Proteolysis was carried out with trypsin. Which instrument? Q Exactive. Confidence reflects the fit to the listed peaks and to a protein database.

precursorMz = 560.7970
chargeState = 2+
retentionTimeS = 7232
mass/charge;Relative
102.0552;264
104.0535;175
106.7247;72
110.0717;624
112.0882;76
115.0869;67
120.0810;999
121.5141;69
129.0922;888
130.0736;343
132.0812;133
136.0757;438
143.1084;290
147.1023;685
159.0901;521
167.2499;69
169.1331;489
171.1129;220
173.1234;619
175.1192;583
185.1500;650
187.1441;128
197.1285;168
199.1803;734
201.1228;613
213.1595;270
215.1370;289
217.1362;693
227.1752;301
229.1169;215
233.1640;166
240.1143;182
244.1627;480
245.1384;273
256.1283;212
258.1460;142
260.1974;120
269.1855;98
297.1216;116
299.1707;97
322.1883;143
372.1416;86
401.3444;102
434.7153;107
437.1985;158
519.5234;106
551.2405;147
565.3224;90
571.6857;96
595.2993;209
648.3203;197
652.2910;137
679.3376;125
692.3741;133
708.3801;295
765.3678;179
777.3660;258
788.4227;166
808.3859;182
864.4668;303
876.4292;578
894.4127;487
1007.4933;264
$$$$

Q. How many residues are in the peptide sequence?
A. 9 amino acid residues.

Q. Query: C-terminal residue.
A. Arginine, R.

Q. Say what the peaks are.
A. 175.1192 (y1), 437.1985 (y3), 551.2405 (y4), 652.2910 (y5), 765.3678 (y6), 894.4127 (y7), 1007.4933 (y8), 227.1752 (b2), 199.1803 (a2), 102.0552 (immonium E)

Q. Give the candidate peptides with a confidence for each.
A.
- LLELTNC(+45.99)IR	near certain

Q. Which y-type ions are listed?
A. y1, y3, y4, y5, y6, y7 and y8.